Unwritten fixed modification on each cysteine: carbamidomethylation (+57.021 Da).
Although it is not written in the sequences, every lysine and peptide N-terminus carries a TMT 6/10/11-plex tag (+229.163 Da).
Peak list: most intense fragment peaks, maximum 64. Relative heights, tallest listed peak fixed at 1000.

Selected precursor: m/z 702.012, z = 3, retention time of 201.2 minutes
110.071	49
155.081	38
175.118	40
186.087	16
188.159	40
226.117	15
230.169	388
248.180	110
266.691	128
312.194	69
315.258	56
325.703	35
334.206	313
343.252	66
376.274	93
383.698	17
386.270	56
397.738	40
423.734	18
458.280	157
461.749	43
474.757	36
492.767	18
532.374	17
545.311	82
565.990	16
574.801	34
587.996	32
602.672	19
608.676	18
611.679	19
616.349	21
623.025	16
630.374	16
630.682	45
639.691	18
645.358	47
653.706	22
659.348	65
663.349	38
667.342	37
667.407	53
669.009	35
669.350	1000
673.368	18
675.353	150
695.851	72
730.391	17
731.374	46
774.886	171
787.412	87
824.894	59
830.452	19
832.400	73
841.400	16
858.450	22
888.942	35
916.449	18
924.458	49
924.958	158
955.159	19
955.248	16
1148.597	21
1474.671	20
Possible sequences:
- IDSAGGGAGGGGGS[Phospho]FDRK (99%)
PTMs: phosphorylation on S14; Matched intensity: 59%; Cleavages seen: 11 of 17; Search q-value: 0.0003; From protein: Uncharacterized protein (CHLRE_10g430650v5, A0A2K3D9U7); Location: 472-489; Order not fixed by the main ion series: G9-S14, F15-D16
Ion assignments: 669.35 p-H3PO4+++ | 230.17 intact tag | 774.89 y16-H3PO4++ | 458.28 b2 | 266.69 y2++ | 376.27 y1 | 787.41 b7 | 545.31 b3 | 832.40 y17-H3PO4++ | 695.85 y14-H3PO4++ | 343.25 b1 | 315.26 a1 | 731.37 y15-H3PO4++ | 397.74 y4++ | 667.34 y13-H3PO4++ | 574.80 y10-H3PO4++ | 858.45 b8 | 616.35 b4 | 1148.60 y10-H3PO4 | 1474.67 b16-H3PO4 | 830.45 a8 | 673.37 b5 | 730.39 b6 | 532.37 y2 | 186.09 int(AGG) | 630.37 y3-NH3

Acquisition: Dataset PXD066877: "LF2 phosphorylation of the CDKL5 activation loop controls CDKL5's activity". The sample was prepared from Chlamydomonas reinhardtii. Recorded for this sample: method: TMT 6-plex, Q Exactive Plus. The sample was digested using trypsin. Method used for fragmentation: HCD.